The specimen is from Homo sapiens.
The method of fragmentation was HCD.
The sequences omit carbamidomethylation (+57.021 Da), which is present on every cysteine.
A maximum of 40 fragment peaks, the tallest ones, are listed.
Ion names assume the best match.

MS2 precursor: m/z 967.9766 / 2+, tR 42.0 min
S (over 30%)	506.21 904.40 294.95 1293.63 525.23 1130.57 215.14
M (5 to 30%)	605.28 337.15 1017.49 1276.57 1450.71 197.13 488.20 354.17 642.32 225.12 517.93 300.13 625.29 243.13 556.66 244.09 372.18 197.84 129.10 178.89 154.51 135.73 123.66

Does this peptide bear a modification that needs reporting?
No.

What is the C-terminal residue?
D = aspartate.

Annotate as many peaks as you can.
506.21 y4 | 605.28 y5 +V | 904.40 y8 +NGQ | 1017.49 y9 +I | 1130.57 y10 +L | 1293.63 y11 +Y | 243.13 b2 +EI | 372.18 b3 +E | 642.32 b6 +NGV | 488.20 y4-H2O | 225.12 b2-H2O | 525.23 b5-H2O | 625.29 b6-NH3 | 215.14 a2 | 244.09 int EN | 300.13 int NGQ

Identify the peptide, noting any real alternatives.
EIENGVYLINGQVKDED (high, 99%)

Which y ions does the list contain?
y4, y5, y8, y9, y10 and y11.